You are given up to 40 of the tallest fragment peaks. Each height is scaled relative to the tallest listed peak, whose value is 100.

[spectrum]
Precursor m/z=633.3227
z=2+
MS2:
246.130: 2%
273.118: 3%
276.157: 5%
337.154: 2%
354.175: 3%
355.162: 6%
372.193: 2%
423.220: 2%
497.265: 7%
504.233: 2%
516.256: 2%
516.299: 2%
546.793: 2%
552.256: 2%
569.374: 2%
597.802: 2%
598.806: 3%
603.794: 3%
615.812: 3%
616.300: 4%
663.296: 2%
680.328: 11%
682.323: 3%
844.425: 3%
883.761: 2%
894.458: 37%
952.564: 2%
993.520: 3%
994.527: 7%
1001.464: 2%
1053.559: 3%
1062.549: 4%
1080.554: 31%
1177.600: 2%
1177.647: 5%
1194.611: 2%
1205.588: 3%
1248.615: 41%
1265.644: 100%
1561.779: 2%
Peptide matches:
  ANSVK(hib)QEFEK (confidence 90%)
Modifications: hydroxyisobutyrylation on K5 | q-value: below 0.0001 | Source protein: Cullin-associated NEDD8-dissociated protein 1 (Cand1, Q6ZQ38) | Residues: 1159-1168 | Taxon: Mus musculus
Peak annotations:
894.46 → y6
1080.55 → y8
680.33 → y5
497.27 → y7++
355.16 → b4-NH3
276.16 → y2
1062.55 → y8-H2O
354.18 → b4-H2O
273.12 → b3
993.52 → y7
372.19 → b4
597.80 → y9++
663.30 → y5-NH3
1194.61 → y9
423.22 → y3
552.26 → y4

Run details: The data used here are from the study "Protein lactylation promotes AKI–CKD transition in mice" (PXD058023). Sample organism: Mus musculus. Sample details: material: kidney. The proteins were cleaved with trypsin. Mass spectrometer used: timsTOF Pro. Where isotope peaks gave a fragment's charge, it was converted to its singly charged m/z.